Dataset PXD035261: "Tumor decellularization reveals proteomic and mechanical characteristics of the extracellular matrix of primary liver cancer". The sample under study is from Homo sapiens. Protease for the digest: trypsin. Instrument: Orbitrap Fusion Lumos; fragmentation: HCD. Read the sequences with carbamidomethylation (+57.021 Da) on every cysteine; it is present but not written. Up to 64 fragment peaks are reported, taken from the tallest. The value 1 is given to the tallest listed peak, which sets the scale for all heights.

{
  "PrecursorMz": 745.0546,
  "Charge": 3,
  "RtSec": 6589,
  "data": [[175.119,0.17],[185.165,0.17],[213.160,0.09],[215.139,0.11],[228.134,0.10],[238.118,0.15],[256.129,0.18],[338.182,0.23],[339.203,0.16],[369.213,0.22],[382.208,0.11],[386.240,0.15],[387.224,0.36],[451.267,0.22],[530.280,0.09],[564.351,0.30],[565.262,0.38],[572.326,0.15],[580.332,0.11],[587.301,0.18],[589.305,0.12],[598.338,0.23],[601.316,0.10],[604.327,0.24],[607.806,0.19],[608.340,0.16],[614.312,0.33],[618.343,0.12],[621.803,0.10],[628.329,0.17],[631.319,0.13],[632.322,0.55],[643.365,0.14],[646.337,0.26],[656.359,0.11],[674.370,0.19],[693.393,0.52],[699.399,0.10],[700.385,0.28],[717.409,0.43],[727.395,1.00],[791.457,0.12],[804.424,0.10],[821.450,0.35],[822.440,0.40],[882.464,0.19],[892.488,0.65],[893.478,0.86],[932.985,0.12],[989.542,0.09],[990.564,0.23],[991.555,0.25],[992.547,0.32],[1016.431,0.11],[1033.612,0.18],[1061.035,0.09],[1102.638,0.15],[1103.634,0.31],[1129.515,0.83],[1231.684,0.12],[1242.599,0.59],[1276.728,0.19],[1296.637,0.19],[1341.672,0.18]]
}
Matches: {"IN(+0.98)LLSHDYGDIVAQELLYR": 0.45}
Measured neutral mass: 2232.142 Da
Labelled peaks:
- 175.119: y1
- 338.182: y2
- 451.267: y3
- 564.351: y4
- 565.262: b10(2+)
- 621.803: b11(2+)
- 631.319: y16(3+)
- 693.393: y5
- 804.424: y6-NH3
- 821.450: y6
- 892.488: y7
- 991.555: y8
- 1129.515: b10
- 1242.599: b11
- 1341.672: b12